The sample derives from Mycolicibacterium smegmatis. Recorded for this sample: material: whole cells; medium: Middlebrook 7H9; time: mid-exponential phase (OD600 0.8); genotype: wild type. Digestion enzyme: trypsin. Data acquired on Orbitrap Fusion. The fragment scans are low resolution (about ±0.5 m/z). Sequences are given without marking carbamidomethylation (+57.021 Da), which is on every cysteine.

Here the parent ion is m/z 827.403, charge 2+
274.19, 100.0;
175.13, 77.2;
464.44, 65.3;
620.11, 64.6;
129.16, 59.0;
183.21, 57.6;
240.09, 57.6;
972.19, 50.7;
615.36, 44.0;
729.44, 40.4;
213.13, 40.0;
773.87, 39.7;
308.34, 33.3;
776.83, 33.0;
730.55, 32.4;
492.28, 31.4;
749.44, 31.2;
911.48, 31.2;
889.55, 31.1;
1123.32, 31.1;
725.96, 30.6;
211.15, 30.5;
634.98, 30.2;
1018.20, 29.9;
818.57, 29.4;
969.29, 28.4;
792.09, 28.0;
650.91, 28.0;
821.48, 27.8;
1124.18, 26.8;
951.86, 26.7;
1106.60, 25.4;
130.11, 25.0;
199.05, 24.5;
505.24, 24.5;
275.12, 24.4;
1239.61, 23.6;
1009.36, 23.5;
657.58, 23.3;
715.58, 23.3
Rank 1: VGVVHTDDWDGIGQR [fairly confident]
PTMs: none
Elemental formula: C71H108N22O24
Monoisotopic mass: 1652.7907 Da
Backbone bonds with an ion: 4 of 14
Protein's organism: Mycolicibacterium smegmatis
Neutral mass: 1652.791 Da
Marked peaks:
274.19, 100.0 ?;
175.13, 77.2 y1;
464.44, 65.3 ?;
620.11, 64.6 ?;
129.16, 59.0 a2;
183.21, 57.6 ?;
240.09, 57.6 ?;
972.19, 50.7 ?;
615.36, 44.0 ?;
729.44, 40.4 ?;
213.13, 40.0 ?;
773.87, 39.7 ?;
308.34, 33.3 ?;
776.83, 33.0 ?;
730.55, 32.4 ?;
492.28, 31.4 b5;
749.44, 31.2 y13++;
911.48, 31.2 ?;
889.55, 31.1 ?;
1123.32, 31.1 ?;
725.96, 30.6 ?;
211.15, 30.5 ?;
634.98, 30.2 ?;
1018.20, 29.9 ?;
818.57, 29.4 parent-H2O++;
969.29, 28.4 ?;
792.09, 28.0 ?;
650.91, 28.0 ?;
821.48, 27.8 ?;
1124.18, 26.8 ?;
951.86, 26.7 ?;
1106.60, 25.4 b10-H2O;
130.11, 25.0 ?;
199.05, 24.5 ?;
505.24, 24.5 b9++;
275.12, 24.4 ?;
1239.61, 23.6 ?;
1009.36, 23.5 b9;
657.58, 23.3 ?;
715.58, 23.3 ?